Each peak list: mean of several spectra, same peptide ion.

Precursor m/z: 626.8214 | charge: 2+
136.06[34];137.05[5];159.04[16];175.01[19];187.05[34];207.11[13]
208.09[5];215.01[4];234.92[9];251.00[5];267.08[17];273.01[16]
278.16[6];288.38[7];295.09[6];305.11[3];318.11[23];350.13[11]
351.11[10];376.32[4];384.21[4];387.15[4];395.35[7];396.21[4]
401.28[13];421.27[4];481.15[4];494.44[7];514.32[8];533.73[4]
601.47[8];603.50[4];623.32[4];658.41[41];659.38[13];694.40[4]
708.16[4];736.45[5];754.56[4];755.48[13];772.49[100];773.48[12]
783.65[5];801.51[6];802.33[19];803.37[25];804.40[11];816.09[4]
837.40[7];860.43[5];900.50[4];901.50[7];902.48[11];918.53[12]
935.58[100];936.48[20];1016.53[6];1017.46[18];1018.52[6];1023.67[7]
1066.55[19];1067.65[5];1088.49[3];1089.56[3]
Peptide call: DAMYNGSLLIR
Match probability: 0.99
Also possible: none in contention
Mods: none
Calculated mass: 1251.6282 Da
From protein: DNA-binding transcriptional repressor Mlc (mlc, P50456)
Taxon: Escherichia coli
Residues whose order the peaks leave open: D1-A2
Assignments: {"175.01": "y1+ +R", "401.28": "y3+ +LI", "514.32": "y4+ +L", "601.47": "y5+ +S", "658.41": "y6+ +G", "772.49": "y7+ +N", "935.58": "y8+ +Y", "1066.55": "y9+ +M", "187.05": "b2+ +DA", "318.11": "b3+ +M", "481.15": "b4+ +Y", "384.21": "y3-NH3+", "755.48": "y7-NH3+", "918.53": "y8-NH3+", "159.04": "a2+", "136.06": "Imm-Y", "659.38": "y6+ isotope", "773.48": "y7+ isotope", "936.48": "y8+ isotope", "1067.65": "y9+ isotope"}

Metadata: Organism(s): Escherichia coli. The data were collected using HCD fragmentation. The fragment scans are low resolution (about ±0.5 m/z).